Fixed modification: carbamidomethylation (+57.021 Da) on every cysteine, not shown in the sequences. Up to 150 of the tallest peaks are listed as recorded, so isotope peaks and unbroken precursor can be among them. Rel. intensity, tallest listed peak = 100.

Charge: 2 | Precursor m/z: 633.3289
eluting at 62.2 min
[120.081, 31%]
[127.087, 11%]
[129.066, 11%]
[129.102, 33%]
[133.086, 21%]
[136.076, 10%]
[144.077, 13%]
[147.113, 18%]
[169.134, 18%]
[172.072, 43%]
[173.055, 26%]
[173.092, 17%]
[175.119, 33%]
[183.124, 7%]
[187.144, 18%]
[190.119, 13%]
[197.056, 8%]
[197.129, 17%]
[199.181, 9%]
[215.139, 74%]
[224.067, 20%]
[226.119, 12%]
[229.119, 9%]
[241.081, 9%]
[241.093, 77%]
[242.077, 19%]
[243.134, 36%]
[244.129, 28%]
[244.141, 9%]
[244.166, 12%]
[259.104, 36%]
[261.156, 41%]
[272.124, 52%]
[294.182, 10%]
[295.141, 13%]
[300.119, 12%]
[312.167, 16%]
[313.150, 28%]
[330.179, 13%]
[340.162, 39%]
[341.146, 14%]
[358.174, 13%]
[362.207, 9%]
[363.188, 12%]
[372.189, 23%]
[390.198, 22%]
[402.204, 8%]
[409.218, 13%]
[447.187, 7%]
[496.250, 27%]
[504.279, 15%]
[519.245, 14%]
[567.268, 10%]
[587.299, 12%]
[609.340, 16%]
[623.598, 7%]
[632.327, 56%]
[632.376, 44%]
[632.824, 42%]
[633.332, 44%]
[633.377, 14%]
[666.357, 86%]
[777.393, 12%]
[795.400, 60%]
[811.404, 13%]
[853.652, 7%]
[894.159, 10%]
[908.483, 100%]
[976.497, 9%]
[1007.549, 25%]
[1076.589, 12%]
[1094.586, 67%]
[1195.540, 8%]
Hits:
1. [+43.0058]-QSVLEGLSFSR (99%)
PTMs: carbamylation on the N-terminus; Calculated mass: 1264.6412 Da; Taxon: Homo sapiens; Residues the ladder does not order: F9-S10
Matched peaks: imm. F (120.081) | a1 (144.077) | b1 (172.072) | y1 (175.119) | int(LE-CO) (215.139) | b2-H2O (241.093) | b2-NH3 (242.077) | int(LE) (243.134) | y2-H2O (244.141) | b2 (259.104) | a3 (330.179) | b3-H2O (340.162) | b3-NH3 (341.146) | b3 (358.174) | y3 (409.218) | y4 (496.250) | y9(2+) (504.279) | y5 (609.340) | p(2+) (633.332) | y6 (666.357) | y7-H2O (777.393) | y7 (795.400) | y8 (908.483) | y9 (1007.549) | y10 (1094.586)

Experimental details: This one is from Homo sapiens. Recorded for this sample: clinical group: histologically normal; time: adult; material: monocytes; extract: basic reversed-phase peptide fractionation; method: basic reversed-phase fractionation, LTQ Orbitrap Elite; fraction: 21. The digesting enzyme was trypsin. Fragmentation was carried out by HCD.